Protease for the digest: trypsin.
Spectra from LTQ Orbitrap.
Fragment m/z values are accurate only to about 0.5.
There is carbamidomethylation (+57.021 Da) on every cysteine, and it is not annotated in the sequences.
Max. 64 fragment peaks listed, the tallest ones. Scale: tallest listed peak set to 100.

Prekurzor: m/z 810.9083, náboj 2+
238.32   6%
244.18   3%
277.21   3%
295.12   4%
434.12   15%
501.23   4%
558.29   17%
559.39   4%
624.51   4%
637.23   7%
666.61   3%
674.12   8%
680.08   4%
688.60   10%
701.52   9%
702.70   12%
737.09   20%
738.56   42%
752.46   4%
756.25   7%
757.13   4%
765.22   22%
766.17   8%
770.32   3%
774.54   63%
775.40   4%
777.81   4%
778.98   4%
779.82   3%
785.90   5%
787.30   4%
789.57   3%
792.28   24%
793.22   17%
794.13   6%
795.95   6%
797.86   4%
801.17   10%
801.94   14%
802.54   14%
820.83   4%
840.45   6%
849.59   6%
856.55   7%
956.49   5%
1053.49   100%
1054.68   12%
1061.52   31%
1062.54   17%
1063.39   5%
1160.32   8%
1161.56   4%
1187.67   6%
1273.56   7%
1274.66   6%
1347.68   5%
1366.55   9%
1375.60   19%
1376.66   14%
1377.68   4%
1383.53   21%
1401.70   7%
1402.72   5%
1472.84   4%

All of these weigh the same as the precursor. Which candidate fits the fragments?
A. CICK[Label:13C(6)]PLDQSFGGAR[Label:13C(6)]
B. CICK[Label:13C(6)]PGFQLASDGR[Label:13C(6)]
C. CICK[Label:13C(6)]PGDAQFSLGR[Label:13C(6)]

B, which is CICK[Label:13C(6)]PGFQLASDGR[Label:13C(6)].

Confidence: firm
Assigned peaks: y_2 +GR[Label:13C(6)] 238.32; y_6 624.51; y_7 +Q 752.46; y_9 +GF 956.49; y_10 +P 1053.49; y_11 +K[Label:13C(6)] 1187.67; y_12 +C 1347.68; y_12++ 674.12; b_3 +CIC 434.12; b_12 1383.53; b_12-NH3 1366.55; a_5 637.23; prec-H2O++ 801.94; y_10 13C 1054.68